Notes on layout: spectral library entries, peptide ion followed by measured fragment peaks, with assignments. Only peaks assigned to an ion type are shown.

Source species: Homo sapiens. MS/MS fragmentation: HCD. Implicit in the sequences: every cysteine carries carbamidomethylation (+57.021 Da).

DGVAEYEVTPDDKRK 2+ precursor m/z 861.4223
peak 129.10 935 (y1-18)
peak 136.08 207 (imm Y)
peak 143.12 149 (int VA-28)
peak 147.11 169 (y1)
peak 171.11 146 (int VA)
peak 201.09 128 (int AE)
peak 213.09 180 (int PD)
peak 272.12 603 (b3)
peak 303.21 156 (y2)
peak 343.16 144 (b4)
peak 431.31 860 (y3)
peak 625.82 126 (y10^2)
peak 690.35 176 (y11^2)
peak 725.87 466 (y12^2)
peak 741.38 139 (y6-17)
peak 758.42 999 (y6)
peak 764.31 260 (b7)
peak 775.39 193 (y13^2)
peak 803.91 193 (y14^2)
peak 852.41 500 (prec-18^2)
peak 859.46 904 (y7)
peak 958.54 666 (y8)
peak 1069.56 189 (y9-18)
peak 1087.57 541 (y9)
peak 1250.64 869 (y10)
peak 1450.73 408 (y12)
Probability correct: 0.99